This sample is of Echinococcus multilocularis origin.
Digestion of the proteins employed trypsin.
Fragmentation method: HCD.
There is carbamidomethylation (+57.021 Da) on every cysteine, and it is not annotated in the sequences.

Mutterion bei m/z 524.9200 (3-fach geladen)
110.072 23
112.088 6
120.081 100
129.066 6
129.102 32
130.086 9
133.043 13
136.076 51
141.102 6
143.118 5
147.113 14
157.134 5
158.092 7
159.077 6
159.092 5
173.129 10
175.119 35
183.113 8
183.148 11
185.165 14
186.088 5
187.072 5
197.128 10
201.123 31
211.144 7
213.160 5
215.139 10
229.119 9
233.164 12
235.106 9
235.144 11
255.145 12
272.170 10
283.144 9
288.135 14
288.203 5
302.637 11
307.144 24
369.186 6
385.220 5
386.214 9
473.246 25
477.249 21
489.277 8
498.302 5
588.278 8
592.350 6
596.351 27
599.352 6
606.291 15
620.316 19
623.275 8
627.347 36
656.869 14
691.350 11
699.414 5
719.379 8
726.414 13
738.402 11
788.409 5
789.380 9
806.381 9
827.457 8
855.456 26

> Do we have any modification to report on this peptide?
No, none to report.

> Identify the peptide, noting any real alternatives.
YFGQASIDAFSNPR
Confidence: 99%
Close rivals: none

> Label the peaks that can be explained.
* 120.08 = immonium F
* 136.08 = immonium Y
* 175.12 = y1
* 473.25 = y4
* 620.32 = y5
* 255.15 = y2-NH3
* 691.35 = y6
* 272.17 = y2
* 386.21 = y3
* 283.14 = a2
* 806.38 = y7
* 158.09 = y1-NH3
* 369.19 = y3-NH3
* 112.09 = immonium R-NH3
Probable second peptide in the scan: IRDLEVEIEGLCK (3+, m/z 525.28): y1 147.11, y2 307.14, b3 385.22, y4 477.25, b4 498.30, y5 606.29, b5 627.35, y6 719.38, b6 726.41, b7 855.46